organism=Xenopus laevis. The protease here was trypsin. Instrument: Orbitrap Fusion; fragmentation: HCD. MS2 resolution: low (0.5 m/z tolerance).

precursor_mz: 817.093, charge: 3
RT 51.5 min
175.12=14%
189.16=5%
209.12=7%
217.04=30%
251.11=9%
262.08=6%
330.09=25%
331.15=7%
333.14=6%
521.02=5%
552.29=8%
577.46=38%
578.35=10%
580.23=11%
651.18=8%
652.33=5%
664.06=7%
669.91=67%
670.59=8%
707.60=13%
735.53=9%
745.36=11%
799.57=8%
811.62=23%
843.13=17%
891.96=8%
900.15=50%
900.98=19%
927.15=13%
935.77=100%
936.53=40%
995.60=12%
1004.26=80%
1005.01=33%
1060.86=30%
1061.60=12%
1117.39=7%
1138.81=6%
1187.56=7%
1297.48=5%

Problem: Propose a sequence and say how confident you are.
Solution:
#1 SEILHANSELSDIHIQSMLRR [high]

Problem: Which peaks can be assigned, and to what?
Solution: 175.12 [y1+], 189.16 [a2+], 217.04 [b2+], 330.09 [b3+], 521.02 [y8++], 552.29 [a5+], 577.46 [y9++], 580.23 [b5+], 651.18 [b6+], 707.60 [y18+++], 745.36 [y19+++], 799.57 [y13++], 843.13 [y14++], 900.15 [y15++], 935.77 [y16++], 1004.26 [y17++], 1060.86 [y18++], 1117.39 [y19++]